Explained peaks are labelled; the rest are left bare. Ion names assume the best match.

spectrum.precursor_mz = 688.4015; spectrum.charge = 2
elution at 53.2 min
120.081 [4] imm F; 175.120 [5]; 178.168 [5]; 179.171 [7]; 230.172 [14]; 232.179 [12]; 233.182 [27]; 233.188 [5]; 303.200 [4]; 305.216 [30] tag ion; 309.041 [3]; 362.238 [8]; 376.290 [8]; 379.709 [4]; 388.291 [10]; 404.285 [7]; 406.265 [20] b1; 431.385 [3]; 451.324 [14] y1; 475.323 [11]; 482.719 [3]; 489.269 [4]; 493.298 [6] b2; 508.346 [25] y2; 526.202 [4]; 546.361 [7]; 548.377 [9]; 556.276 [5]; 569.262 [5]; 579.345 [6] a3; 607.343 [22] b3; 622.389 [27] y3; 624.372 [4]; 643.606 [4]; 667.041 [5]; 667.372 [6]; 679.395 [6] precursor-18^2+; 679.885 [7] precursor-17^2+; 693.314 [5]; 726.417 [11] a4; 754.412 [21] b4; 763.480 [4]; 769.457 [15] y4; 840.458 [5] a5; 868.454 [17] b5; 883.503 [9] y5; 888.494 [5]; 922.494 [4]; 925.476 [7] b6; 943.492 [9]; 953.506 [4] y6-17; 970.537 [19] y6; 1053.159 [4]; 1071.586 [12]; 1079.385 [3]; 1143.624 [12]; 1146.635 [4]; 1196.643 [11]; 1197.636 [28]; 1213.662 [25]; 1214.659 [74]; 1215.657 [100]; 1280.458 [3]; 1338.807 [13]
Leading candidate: [TMTpro]-TSNFNGK[TMTpro] [high, 99%]
PTMs: a TMTpro tag on the N-terminus and a TMTpro tag on K7; Precursor error: +9.6 ppm; Share of listed intensity explained: 35%; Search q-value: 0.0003; Protein's organism: Mus musculus; Precursor neutral mass: 1374.788 Da

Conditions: The sample was obtained from Mus musculus. Protein digestion was performed with trypsin. The fragmentation method was HCD, and the measurements were made on Orbitrap Exploris 480.